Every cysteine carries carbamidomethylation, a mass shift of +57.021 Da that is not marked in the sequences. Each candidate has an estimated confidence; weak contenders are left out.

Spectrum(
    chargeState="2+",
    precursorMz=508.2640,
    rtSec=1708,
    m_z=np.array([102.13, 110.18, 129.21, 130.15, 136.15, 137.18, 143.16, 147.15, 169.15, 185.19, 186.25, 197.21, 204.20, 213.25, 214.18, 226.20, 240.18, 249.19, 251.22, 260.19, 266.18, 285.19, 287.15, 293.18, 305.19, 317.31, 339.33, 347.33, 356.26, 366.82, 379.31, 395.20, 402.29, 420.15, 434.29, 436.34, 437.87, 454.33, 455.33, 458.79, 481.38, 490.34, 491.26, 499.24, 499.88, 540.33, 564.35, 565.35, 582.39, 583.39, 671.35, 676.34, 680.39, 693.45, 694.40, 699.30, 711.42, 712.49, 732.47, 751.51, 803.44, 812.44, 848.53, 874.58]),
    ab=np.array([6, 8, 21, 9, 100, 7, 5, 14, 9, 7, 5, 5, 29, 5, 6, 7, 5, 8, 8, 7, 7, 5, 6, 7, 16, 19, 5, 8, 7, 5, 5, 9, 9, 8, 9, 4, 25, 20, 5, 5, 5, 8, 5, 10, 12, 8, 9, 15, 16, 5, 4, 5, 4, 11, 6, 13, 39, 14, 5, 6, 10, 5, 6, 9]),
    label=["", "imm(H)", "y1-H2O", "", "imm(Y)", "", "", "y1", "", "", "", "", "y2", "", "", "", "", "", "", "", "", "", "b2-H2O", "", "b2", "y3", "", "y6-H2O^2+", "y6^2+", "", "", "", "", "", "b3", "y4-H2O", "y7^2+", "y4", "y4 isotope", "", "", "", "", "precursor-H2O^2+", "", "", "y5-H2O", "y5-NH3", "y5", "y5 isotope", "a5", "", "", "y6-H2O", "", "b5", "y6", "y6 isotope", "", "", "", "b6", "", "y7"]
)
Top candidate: [Formyl]-LYEQHLGK
Match confidence: likely, 80%
Lower-ranked matches: n/a

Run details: The sample under study is from Homo sapiens. Sample details: material: skeletal muscle biopsy; clinical group: healthy (no neuromuscular disorder); extract: whole tissue protein lysate, tryptic digest. The protein sample was treated with trypsin for digestion. Mass spectrometer Orbitrap Fusion Lumos, fragmentation HCD. Fragment tolerance: 0.5 m/z.